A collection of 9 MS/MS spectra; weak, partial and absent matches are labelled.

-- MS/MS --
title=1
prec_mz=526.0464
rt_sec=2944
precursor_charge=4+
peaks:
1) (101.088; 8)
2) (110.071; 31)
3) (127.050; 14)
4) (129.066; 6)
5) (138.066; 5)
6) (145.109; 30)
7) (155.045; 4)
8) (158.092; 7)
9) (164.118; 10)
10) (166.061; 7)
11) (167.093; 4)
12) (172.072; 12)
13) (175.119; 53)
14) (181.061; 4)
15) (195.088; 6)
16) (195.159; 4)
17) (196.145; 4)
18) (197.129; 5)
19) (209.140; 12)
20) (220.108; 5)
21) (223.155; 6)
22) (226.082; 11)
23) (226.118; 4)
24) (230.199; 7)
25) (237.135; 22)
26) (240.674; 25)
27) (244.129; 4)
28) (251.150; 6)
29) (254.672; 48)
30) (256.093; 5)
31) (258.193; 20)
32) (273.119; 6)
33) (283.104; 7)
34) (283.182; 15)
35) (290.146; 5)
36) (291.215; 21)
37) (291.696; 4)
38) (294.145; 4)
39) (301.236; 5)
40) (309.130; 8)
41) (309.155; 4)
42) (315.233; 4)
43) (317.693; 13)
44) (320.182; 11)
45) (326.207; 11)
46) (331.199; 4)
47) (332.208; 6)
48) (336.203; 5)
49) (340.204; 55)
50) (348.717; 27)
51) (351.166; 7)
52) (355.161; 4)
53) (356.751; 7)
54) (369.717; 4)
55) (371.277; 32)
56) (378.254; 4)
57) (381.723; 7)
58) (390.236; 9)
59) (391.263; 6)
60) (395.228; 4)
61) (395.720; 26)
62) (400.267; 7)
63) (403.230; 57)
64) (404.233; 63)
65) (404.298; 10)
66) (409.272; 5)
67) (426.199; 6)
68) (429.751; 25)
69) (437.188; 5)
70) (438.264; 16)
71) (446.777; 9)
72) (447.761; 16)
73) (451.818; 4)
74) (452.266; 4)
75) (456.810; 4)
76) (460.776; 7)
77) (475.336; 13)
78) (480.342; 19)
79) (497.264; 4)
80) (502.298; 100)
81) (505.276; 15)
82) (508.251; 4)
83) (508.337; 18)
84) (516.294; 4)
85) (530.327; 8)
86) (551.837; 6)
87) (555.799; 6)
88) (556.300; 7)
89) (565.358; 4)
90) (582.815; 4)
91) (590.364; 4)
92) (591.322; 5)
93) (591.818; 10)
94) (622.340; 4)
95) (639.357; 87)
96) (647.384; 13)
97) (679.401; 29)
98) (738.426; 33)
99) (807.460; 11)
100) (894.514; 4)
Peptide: [iTRAQ4plex]-IIHGNQIATN[Deamidated]GVVHVIDR, 0.99
Elemental formula: C89[13C]3H153N28[15N]O27; Precursor error: +0.2 ppm; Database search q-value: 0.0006
Labelled peaks: 502.298 y4, 639.357 y5, 404.233 b6²⁺, 403.230 y3, 340.204 b5²⁺, 175.119 y1, 254.672 b3²⁺, 738.426 y6, 371.277 b2, 110.071 H immonium, 145.109 whole tag, 679.401 b5, 395.720 b6-NH3²⁺, 237.135 internal VH, 258.193 b1, 480.342 a3, 508.337 b3, 447.761 y8²⁺, 505.276 y9²⁺, 283.182 b4²⁺, 209.140 internal VH-CO, 172.072 internal GN, 320.182 y5²⁺, 807.460 b6, 309.130 internal HGN, 158.092 y1-NH3, 230.199 a1, 460.776 b7²⁺, 556.300 y10²⁺ M+1, 273.119 y2-NH3, 223.155 internal IH-CO, 555.799 y10²⁺, 195.088 internal HG, 251.150 internal IH, 290.146 y2, 591.322 y11²⁺, 437.188 internal HGNQ, 336.203 internal VVH, 565.358 b4, 369.717 y6²⁺, 894.514 y8, 331.199 b5-H2O²⁺, 167.093 internal HG-CO, 395.228 b6-H2O²⁺, 452.266 b7-NH3²⁺

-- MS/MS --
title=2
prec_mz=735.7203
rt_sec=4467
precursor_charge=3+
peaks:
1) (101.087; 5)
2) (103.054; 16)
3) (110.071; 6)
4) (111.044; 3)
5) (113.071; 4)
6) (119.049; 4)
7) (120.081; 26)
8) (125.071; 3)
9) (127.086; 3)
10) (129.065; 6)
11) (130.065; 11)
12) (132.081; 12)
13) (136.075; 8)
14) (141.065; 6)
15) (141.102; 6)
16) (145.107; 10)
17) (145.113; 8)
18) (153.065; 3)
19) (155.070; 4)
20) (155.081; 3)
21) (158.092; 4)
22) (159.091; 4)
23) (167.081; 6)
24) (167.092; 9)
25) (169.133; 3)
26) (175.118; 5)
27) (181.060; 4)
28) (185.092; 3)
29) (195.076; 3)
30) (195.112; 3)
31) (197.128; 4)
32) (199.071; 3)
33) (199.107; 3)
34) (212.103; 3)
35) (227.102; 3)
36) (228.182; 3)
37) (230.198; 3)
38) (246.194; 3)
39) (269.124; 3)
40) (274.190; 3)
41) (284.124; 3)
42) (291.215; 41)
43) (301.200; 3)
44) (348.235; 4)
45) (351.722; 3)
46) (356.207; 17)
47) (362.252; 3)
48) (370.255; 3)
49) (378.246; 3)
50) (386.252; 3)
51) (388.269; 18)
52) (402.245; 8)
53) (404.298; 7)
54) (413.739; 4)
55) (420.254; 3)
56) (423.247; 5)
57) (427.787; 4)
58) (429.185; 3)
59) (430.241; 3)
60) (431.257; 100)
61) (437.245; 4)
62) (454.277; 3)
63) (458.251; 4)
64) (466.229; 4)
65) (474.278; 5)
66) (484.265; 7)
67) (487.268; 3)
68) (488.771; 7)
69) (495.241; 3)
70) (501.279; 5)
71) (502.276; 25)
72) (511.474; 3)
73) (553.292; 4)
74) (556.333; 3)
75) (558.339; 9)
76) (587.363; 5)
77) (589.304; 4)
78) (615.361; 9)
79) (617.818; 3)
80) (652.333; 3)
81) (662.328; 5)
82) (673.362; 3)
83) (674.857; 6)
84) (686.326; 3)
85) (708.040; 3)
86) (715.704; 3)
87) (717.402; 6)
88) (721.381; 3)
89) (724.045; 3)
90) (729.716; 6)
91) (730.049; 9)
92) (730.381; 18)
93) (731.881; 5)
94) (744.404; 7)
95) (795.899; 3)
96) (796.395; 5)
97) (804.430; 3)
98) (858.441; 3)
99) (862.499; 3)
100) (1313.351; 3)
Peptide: [iTRAQ4plex]-AGTQIENIEEDFRD[Dehydrated]GLK[iTRAQ4plex], 0.80
Labelled peaks: 431.257 y6²⁺, 291.215 y1, 120.081 F immonium, 502.276 b4, 730.381 precursor-NH3³⁺ M+1, 356.207 b3-H2O, 730.049 precursor-NH3³⁺, 615.361 b5, 558.339 y4, 488.771 y7²⁺, 404.298 y2, 744.404 b6, 484.265 b4-H2O, 729.716 precursor-H2O³⁺, 796.395 y12²⁺ M+1, 587.363 a5, 474.278 a4, 553.292 y8²⁺, 858.441 b7, 795.899 y12²⁺, 617.818 y9²⁺, 274.190 y1-NH3

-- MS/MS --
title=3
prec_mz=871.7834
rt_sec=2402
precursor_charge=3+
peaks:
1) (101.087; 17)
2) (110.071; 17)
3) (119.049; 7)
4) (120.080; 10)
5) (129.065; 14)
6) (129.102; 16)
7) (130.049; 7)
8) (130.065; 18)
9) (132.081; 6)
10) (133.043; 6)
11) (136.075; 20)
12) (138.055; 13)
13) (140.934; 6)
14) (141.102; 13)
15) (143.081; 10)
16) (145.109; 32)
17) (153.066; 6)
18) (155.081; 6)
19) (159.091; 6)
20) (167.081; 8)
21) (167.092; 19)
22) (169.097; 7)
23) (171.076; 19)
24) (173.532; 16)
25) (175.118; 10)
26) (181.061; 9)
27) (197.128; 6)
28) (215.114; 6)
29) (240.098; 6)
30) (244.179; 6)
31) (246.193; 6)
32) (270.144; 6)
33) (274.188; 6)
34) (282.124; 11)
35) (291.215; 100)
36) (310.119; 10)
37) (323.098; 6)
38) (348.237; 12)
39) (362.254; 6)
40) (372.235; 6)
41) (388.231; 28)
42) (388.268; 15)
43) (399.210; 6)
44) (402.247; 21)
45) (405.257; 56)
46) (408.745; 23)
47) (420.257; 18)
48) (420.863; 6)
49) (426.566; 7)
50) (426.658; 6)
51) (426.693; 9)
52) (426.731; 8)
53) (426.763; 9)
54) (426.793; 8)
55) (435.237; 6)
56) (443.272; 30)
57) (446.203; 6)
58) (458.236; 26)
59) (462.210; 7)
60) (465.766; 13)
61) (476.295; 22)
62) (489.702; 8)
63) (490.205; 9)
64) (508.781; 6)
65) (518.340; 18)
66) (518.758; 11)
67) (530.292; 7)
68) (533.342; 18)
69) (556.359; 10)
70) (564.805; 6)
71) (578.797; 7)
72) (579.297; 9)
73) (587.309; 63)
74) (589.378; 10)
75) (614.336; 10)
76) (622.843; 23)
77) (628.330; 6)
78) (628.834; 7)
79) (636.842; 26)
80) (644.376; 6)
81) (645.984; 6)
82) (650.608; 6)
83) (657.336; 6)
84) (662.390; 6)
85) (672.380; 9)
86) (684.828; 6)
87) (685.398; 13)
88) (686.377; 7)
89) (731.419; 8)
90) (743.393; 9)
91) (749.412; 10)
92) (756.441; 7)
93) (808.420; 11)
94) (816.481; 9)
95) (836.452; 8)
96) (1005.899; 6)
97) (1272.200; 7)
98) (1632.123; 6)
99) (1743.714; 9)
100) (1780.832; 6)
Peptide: [iTRAQ4plex]-QVK[iTRAQ4plex]D[Carbamidomethyl]NENVVNEYSSELEK[iTRAQ4plex], 0.90
Elemental formula: C103[13C]9H181N28[15N]3O40; Precursor error: -0.4 ppm; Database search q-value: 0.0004
Labelled peaks: 291.215 y1, 587.309 b7²⁺, 145.109 whole tag, 636.842 b8²⁺, 408.745 b4²⁺, 402.247 y2-H2O, 136.075 Y immonium, 533.342 y3, 420.257 y2, 465.766 b5²⁺, 749.412 y5, 579.297 b7-NH3²⁺ M+1, 743.393 b10²⁺, 816.481 b4, 836.452 y6, 628.834 b8-NH3²⁺ M+1, 578.797 b7-NH3²⁺, 686.377 b9²⁺, 530.292 b6²⁺, 662.390 y4, 644.376 y4-H2O, 628.330 b8-NH3²⁺, 372.235 b2, 274.188 y1-NH3, 1780.832 y14-NH3

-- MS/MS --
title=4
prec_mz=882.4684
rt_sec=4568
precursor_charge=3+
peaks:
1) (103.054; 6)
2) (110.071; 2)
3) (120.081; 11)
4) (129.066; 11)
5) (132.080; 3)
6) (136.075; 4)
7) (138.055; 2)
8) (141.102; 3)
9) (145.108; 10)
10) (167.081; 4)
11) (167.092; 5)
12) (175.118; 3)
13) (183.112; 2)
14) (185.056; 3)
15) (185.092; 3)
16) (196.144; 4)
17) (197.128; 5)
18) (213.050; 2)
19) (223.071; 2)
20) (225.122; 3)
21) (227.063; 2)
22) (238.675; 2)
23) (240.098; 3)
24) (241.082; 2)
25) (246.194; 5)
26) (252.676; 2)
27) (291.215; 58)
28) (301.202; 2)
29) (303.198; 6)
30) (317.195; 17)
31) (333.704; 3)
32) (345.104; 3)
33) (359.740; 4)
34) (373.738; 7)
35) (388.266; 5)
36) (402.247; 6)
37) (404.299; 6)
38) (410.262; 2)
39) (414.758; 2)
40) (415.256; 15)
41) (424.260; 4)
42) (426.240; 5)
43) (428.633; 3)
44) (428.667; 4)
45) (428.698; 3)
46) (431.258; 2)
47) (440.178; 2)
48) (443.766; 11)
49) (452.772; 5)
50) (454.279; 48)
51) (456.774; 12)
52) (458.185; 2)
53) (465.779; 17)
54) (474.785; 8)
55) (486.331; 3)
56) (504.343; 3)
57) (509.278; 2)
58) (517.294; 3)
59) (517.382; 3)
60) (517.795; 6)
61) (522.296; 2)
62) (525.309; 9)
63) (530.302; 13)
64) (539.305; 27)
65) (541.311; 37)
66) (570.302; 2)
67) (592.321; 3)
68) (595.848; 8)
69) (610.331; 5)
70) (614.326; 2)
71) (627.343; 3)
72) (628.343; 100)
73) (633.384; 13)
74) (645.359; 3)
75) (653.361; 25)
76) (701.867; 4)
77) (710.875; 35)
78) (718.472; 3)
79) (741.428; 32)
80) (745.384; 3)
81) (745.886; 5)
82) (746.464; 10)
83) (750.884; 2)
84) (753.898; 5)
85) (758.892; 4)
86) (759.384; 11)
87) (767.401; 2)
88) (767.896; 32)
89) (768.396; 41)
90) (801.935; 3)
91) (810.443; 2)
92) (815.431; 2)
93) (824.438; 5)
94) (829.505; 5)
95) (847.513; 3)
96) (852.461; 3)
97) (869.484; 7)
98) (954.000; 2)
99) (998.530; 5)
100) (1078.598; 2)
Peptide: [iTRAQ4plex]-SK[iTRAQ4plex]ELTTEIDN[Deamidated]NIEQISSYK[iTRAQ4plex], 0.95
Elemental formula: C106[13C]9H189N26[15N]3O41; Precursor error: +0.9 ppm; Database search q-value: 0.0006
Labelled peaks: 628.343 y4, 291.215 y1, 454.279 y2, 768.396 b11²⁺ M+1, 541.311 y3, 710.875 b10²⁺, 741.428 y5, 767.896 b11²⁺, 539.305 b7²⁺, 653.361 b9²⁺, 317.195 b3²⁺, 465.779 b6-H2O²⁺, 415.256 b5-H2O²⁺, 633.384 b3, 530.302 b7-H2O²⁺, 759.384 b11-NH3²⁺, 145.108 whole tag, 746.464 b4, 474.785 b6²⁺, 595.848 b8²⁺, 373.738 b4²⁺, 869.484 y6, 402.247 internal K[iTRAQ4plex]E, 426.240 y6-H2O²⁺, 610.331 y4-H2O, 824.438 b12²⁺, 998.530 y7, 829.505 b5-H2O, 758.892 b11-H2O²⁺, 136.075 Y immonium, 424.260 b5²⁺, 701.867 b10-H2O²⁺, 847.513 b5, 486.331 b2-H2O, 345.104 internal DN[Deamidated]N, 852.461 y6-NH3, 718.472 a4, 504.343 b2, 815.431 b12-H2O²⁺, 458.185 internal IDN[Deamidated]N, 252.676 b2²⁺

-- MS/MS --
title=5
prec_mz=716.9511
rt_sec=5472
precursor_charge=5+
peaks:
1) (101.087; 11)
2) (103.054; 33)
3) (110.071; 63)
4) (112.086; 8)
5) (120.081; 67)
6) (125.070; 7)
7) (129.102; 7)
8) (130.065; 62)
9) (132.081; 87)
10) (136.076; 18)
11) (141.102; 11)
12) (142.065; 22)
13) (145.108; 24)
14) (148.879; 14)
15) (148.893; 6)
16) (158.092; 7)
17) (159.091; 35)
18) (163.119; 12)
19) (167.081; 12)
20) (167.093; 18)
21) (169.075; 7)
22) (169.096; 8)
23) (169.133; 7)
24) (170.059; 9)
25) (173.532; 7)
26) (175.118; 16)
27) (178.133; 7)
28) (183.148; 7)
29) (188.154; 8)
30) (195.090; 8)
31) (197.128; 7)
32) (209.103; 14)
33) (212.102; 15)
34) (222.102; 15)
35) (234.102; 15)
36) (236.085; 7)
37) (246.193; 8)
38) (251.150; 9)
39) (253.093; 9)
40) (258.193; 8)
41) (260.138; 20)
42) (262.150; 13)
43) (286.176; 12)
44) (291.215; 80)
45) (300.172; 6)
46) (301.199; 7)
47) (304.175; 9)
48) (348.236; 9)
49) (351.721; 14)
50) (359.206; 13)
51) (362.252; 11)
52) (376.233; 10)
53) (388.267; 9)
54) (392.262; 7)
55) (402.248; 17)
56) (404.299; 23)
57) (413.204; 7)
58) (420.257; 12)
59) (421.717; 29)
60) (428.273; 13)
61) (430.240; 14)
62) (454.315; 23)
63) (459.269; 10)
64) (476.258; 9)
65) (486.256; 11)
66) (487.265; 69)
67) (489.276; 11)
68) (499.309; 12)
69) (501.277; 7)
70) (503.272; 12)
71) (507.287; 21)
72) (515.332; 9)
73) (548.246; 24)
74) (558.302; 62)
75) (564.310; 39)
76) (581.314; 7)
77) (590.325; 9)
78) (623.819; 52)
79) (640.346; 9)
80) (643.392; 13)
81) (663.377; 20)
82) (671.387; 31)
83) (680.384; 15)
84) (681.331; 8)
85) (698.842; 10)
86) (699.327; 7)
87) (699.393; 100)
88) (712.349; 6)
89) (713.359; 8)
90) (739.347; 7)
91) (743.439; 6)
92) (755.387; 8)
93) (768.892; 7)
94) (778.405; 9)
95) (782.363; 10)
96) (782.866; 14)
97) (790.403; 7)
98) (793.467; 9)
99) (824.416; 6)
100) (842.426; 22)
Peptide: [iTRAQ4plex]-DVQALWTNDHALAWHLSDDFREDPVAWAR selected as M+2, 0.65 or [iTRAQ4plex]-DVQALWTN[Deamidated]DHALAWHLSDDFREDPVAWAR selected as M+1, 0.25
Either deamidation, or the instrument picked a heavier isotope.
Labelled peaks, taking the likeliest candidate: 699.393 y6, 487.265 b3, 120.081 F immonium, 110.071 H immonium, 558.302 b4, 623.819 y10²⁺, 159.091 W immonium, 671.387 b5, 145.108 whole tag, 548.246 internal DFRE, 260.138 b1, 175.118 y1, 782.866 y13²⁺ M+1, 359.206 b2, 643.392 a5, 503.272 y4, 782.363 y13²⁺, 459.269 a3, 681.331 y11²⁺, 112.086 R-NH3 immonium, 790.403 b13²⁺, 158.092 y1-NH3

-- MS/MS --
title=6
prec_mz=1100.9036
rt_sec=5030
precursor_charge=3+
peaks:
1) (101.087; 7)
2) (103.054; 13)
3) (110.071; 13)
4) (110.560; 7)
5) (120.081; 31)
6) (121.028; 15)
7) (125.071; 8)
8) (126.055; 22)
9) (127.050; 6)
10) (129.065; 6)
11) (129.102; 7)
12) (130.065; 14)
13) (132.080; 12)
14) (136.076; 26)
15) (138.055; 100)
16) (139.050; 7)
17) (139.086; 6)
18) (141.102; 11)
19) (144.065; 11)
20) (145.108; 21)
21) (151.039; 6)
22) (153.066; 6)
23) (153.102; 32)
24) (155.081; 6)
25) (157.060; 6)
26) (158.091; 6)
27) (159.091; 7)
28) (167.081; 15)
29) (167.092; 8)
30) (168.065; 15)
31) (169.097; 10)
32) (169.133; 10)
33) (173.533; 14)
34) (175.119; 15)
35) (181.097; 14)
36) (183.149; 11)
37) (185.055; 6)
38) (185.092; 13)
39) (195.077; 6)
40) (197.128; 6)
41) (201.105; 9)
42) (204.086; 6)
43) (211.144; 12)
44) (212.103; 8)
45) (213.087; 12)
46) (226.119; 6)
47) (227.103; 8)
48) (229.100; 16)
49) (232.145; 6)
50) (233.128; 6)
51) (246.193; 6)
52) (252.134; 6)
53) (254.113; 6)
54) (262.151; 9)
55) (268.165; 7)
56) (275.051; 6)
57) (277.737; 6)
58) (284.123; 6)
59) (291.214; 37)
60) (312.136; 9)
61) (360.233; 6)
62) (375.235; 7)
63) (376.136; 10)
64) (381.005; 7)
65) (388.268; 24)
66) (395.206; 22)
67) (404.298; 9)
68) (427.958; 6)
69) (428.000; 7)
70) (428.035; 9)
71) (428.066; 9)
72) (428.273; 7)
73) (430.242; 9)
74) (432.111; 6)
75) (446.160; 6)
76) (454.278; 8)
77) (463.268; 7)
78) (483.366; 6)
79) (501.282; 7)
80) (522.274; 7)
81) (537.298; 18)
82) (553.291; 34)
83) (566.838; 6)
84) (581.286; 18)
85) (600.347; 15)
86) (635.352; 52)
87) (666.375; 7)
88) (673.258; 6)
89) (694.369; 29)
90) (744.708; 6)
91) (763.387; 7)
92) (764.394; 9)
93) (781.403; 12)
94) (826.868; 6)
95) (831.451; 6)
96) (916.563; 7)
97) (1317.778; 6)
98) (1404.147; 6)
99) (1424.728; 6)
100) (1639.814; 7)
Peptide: [iTRAQ4plex]-SYWLSTTAPLPMM[Oxidation]PVAEDEIK[iTRAQ4plex]PYISR selected as M+1, 0.25 or [iTRAQ4plex]-SYWLSTTAPLPM[Oxidation]MPVAEDEIK[iTRAQ4plex]PYISR selected as M+1, 0.25 or [iTRAQ4plex]-SYWLSTTAP[Oxidation]LPMMPVAEDEIK[iTRAQ4plex]PYISR selected as M+1, 0.15 or [iTRAQ4plex]-SYWLSTTAPLP[Oxidation]MMPVAEDEIK[iTRAQ4plex]PYISR selected as M+1, 0.15
The doubt is over which residue is modified.
Labelled peaks, taking the likeliest candidate: 635.352 y5, 553.291 a3, 694.369 b4, 136.076 Y immonium, 395.206 b2, 145.108 whole tag, 581.286 b3, 175.119 y1, 781.403 b5, 376.136 internal PMM[Oxidation], 764.394 b5-H2O M+1, 262.151 y2, 454.278 y6²⁺, 159.091 W immonium, 375.235 y3, 666.375 a4, 1639.814 b13, 268.165 internal PVA, 763.387 b5-H2O, 158.091 y1-NH3, 232.145 b1

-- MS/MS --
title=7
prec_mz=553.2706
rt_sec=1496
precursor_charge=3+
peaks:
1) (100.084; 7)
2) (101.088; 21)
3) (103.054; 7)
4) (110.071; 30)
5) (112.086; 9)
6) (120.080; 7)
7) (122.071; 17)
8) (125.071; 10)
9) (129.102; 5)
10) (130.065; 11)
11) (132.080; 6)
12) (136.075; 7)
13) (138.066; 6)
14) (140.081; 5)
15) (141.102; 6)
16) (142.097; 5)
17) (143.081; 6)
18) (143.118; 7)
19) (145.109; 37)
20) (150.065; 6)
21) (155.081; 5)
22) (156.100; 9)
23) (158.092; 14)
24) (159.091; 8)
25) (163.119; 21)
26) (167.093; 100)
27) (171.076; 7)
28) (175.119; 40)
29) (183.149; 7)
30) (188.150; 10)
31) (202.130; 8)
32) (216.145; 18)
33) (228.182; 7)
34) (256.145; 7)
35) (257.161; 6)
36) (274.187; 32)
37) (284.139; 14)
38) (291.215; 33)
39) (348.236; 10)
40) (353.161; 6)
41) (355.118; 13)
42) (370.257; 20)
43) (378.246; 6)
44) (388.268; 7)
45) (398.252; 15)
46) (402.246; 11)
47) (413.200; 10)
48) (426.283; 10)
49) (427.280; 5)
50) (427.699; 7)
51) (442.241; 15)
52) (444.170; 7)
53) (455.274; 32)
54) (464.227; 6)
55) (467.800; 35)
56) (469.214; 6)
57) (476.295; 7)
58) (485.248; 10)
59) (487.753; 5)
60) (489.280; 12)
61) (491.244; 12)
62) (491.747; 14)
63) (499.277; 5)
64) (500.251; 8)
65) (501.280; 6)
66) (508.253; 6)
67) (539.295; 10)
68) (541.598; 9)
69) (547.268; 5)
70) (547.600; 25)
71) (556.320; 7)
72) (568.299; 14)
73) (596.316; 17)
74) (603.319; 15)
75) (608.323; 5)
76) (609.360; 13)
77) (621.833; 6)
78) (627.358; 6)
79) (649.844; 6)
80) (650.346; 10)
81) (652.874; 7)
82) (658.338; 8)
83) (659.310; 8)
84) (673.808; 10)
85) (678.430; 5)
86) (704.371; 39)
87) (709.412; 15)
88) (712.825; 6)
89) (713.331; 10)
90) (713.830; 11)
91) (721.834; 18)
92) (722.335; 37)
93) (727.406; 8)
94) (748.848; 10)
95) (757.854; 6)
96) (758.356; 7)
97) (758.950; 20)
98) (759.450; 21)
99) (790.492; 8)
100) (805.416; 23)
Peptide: [iTRAQ4plex]-APWC[Carbamidomethyl]H[Carbamidomethyl]TTNSQVR, 0.90
Elemental formula: C67[13C]3H108N23[15N]O21S; Precursor error: -0.8 ppm; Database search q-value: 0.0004
Labelled peaks: 175.119 y1, 704.371 y6, 145.109 whole tag, 274.187 y2, 110.071 H immonium, 547.600 precursor-NH3³⁺, 805.416 y7, 721.834 y11²⁺, 216.145 b1, 603.319 y5, 158.092 y1-NH3, 491.747 y8-H2O²⁺ M+1, 489.280 y4, 491.244 y8-H2O²⁺, 713.830 y11-H2O²⁺ M+2, 402.246 y3, 713.331 y11-H2O²⁺ M+1, 188.150 a1, 112.086 R-NH3 immonium, 659.310 b4, 159.091 W immonium, 500.251 y8²⁺, 444.170 internal PWC[Carbamidomethyl], 712.825 y11-H2O²⁺, 257.161 y2-NH3, 547.268 precursor-H2O³⁺, 499.277 b3

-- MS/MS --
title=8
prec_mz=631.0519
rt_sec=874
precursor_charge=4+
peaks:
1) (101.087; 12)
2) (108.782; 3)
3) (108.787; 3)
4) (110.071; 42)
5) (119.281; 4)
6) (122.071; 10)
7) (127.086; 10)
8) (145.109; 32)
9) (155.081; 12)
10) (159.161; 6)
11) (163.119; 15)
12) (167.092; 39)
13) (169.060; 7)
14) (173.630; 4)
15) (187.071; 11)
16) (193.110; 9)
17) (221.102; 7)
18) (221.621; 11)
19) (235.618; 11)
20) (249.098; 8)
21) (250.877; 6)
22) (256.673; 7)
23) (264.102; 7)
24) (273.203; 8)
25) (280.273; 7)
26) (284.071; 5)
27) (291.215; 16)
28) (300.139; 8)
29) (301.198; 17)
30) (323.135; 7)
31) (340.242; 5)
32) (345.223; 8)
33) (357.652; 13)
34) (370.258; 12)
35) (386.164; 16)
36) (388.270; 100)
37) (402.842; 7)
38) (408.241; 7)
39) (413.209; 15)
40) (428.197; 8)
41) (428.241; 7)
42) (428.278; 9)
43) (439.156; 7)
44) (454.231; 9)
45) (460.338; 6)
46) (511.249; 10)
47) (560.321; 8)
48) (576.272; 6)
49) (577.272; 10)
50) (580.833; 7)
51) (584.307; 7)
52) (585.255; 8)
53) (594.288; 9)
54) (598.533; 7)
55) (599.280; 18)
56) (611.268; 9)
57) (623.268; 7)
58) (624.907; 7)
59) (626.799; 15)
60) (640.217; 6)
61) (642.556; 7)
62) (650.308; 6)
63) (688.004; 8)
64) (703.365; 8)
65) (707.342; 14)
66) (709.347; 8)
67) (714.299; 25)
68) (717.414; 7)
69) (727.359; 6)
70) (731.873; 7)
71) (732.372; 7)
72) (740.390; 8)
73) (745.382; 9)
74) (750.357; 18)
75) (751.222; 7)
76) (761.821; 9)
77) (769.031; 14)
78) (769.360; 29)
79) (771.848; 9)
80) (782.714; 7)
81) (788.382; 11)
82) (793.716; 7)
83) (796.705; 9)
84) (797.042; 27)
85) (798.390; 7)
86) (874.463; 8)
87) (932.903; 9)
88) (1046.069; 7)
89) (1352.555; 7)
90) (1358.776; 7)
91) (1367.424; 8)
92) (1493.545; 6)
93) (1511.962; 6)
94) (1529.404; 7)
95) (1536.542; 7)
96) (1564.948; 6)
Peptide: [iTRAQ4plex]-MHEGDEGPGHHH[Carbamidomethyl]K[iTRAQ4plex]PGLGEGTP, 0.10 or [iTRAQ4plex]-MHEGDEGPGHH[Carbamidomethyl]HK[iTRAQ4plex]PGLGEGTP, 0.10 or [iTRAQ4plex]-MHEGDEGPGH[Carbamidomethyl]HHK[iTRAQ4plex]PGLGEGTP, 0.10
The doubt is over which residue is modified.
Labelled peaks, taking the likeliest candidate: 110.071 H immonium, 145.109 whole tag, 769.360 b19³⁺ M+1, 714.299 b5, 599.280 b4, 413.209 b2, 626.799 precursor-NH3⁴⁺, 769.031 b19³⁺, 357.652 b5²⁺, 761.821 b12²⁺, 300.139 b4²⁺, 709.347 y8-H2O, 688.004 b16³⁺, 650.308 b15³⁺, 727.359 y8

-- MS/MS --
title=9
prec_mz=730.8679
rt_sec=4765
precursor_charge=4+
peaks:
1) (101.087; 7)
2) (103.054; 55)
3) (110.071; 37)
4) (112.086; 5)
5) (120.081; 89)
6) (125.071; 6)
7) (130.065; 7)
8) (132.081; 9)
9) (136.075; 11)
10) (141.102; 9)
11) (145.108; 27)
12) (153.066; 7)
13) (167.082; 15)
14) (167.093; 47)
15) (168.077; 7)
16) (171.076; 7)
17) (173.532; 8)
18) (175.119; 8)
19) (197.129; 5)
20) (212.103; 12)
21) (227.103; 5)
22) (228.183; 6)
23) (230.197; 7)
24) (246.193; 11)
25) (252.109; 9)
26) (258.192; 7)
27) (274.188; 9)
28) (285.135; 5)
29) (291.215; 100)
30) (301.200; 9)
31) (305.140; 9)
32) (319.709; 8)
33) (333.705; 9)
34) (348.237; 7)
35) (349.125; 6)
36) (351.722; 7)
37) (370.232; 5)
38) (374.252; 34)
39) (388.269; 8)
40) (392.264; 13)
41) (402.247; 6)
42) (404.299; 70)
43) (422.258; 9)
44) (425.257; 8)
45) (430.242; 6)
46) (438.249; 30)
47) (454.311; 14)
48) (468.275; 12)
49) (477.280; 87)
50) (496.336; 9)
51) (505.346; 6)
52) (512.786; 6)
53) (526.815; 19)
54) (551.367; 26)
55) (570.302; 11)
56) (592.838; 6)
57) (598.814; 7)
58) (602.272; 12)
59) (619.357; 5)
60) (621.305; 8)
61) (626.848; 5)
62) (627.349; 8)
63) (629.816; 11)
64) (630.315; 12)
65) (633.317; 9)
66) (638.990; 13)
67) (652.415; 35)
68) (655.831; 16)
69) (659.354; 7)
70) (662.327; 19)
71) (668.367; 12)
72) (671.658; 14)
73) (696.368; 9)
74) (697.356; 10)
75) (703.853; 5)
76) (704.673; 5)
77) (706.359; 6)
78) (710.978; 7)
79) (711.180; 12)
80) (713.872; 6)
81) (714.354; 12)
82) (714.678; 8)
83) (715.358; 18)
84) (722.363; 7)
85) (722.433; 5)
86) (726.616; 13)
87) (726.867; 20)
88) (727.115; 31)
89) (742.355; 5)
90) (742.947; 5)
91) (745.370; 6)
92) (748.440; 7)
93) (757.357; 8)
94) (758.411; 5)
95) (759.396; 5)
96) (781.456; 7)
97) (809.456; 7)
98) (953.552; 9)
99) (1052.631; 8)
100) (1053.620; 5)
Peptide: [iTRAQ4plex]-LVRPEVDVMC[Carbamidomethyl]TAFHD[Dehydrated]NEETFLK[iTRAQ4plex], 0.20 or [iTRAQ4plex]-LVRPEVDVMC[Carbamidomethyl]TAFHDNE[Dehydrated]ETFLK[iTRAQ4plex], 0.15 or [iTRAQ4plex]-LVRPEVDVMC[Carbamidomethyl]T[Dehydrated]AFHDNEETFLK[iTRAQ4plex], 0.05
The doubt is over which residue is modified.
Labelled peaks, taking the likeliest candidate: 291.215 y1, 120.081 F immonium, 477.280 b7²⁺, 404.299 y2, 110.071 H immonium, 652.415 y4, 727.115 precursor-NH3⁴⁺ M+2, 145.108 whole tag, 551.367 y3, 726.867 precursor-NH3⁴⁺ M+1, 526.815 b8²⁺, 726.616 precursor-NH3⁴⁺, 714.354 b11-NH3²⁺, 468.275 b7-H2O²⁺, 630.315 y9²⁺ M+1, 629.816 y9²⁺, 496.336 b3-NH3, 274.188 y1-NH3, 953.552 b7, 621.305 y9-NH3²⁺, 1052.631 b8, 781.456 y5, 230.197 a1, 258.192 b1, 713.872 b11-H2O²⁺, 349.125 internal HD[Dehydrated]N, 227.103 internal PE, 370.232 b5²⁺, 112.086 R-NH3 immonium, 722.433 b5-NH3, 285.135 internal FH

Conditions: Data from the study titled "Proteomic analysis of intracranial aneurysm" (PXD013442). The sample was prepared from Homo sapiens. Conditions of this sample: material: brain vessel tissue; groups in itraq mix: control and three intracranial aneurysm subgroups (pooled). Digestion enzyme: trypsin. Mass spectrometer: LTQ Orbitrap. Fragmentation method: HCD.